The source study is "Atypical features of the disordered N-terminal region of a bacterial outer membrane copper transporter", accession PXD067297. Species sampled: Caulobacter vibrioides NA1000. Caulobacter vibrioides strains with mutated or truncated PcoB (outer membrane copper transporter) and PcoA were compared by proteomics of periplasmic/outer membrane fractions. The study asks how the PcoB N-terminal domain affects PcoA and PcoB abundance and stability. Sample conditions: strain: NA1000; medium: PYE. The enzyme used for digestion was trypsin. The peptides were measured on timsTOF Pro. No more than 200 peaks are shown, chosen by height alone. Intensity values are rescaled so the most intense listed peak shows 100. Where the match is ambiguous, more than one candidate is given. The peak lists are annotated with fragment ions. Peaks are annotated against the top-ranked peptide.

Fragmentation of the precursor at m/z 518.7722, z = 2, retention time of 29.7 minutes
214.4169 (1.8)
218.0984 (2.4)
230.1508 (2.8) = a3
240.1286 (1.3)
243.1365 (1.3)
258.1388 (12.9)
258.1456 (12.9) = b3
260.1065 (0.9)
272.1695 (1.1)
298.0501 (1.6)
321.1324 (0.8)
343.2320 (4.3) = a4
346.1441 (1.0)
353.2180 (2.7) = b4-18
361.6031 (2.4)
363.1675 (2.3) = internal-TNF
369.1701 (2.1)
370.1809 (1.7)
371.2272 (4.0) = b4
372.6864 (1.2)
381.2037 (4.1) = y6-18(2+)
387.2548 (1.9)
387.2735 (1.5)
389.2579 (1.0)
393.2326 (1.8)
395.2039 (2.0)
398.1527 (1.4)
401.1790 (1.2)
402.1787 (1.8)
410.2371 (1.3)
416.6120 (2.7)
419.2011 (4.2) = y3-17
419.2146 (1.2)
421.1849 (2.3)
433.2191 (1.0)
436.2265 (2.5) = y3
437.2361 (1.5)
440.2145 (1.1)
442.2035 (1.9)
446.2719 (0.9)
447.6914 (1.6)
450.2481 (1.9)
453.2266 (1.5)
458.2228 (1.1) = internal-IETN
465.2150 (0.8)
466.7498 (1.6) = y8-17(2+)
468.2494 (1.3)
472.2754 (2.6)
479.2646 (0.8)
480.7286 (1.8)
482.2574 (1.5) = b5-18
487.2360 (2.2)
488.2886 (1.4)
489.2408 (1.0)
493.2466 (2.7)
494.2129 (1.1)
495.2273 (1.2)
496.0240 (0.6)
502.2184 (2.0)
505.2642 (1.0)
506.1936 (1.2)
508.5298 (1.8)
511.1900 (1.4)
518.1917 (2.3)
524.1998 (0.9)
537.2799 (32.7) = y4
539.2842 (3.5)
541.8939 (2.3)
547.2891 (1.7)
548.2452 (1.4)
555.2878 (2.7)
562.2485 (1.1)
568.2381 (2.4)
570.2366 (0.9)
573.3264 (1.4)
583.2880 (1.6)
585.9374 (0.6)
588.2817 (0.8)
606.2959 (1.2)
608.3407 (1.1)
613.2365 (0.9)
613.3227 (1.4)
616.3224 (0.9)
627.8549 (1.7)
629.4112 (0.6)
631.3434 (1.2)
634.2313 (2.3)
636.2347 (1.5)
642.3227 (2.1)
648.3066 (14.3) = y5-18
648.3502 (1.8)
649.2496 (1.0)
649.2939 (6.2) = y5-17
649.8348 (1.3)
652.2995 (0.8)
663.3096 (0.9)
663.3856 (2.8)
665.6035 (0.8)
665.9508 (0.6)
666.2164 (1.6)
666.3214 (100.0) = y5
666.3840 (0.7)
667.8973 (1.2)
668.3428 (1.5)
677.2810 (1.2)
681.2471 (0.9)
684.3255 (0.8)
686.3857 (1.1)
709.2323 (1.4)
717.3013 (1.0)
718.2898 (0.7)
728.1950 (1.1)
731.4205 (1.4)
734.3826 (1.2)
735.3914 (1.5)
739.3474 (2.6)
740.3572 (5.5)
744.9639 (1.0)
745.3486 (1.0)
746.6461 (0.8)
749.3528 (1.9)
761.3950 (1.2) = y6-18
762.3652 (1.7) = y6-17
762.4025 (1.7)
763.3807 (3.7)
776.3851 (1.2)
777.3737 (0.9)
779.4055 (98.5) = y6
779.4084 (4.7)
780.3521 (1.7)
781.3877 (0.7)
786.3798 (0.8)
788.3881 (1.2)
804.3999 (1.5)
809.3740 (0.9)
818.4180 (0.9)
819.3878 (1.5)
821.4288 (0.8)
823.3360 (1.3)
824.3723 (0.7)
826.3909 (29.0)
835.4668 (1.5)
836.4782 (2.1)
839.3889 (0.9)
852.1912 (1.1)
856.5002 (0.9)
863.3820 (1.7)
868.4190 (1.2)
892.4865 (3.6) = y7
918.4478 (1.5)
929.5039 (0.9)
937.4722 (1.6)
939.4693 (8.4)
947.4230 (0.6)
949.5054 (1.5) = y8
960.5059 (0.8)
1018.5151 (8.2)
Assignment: SGIIETNFR
How sure: very high
Next best: none
Calculated monoisotopic mass: 1035.5349 Da
Explained intensity: 55%
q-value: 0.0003
From protein: Ketol-acid reductoisomerase (NADP(+)) (ilvC, B8GXW2)
Protein positions: 177-185